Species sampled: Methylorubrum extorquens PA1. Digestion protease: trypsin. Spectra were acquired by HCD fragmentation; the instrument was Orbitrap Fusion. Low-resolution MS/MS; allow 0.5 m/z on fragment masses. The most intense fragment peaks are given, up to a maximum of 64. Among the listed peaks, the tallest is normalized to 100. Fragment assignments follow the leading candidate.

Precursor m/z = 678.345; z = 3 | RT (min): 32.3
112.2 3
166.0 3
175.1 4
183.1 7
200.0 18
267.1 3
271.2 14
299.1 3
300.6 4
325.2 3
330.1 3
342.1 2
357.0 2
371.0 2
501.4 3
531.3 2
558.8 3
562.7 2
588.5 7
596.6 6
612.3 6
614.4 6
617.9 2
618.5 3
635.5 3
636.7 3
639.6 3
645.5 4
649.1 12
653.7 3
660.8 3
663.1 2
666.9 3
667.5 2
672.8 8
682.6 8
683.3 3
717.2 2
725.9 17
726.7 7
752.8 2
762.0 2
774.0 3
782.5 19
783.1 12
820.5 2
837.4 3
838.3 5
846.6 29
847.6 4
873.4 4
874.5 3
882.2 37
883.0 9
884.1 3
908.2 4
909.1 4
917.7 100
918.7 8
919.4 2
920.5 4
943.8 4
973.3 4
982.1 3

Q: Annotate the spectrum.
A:
175.1 → y1 +R
920.5 → y8
725.9 → y13++
782.5 → y14++ +I
846.6 → y15++ +Q
882.2 → y16++ +A
917.7 → y17++ +A
200.0 → b2 +AQ
271.2 → b3 +A
342.1 → b4 +A
183.1 → b2-NH3

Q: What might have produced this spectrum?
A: AQAAQISGDRDAAEQAFKR (near certain)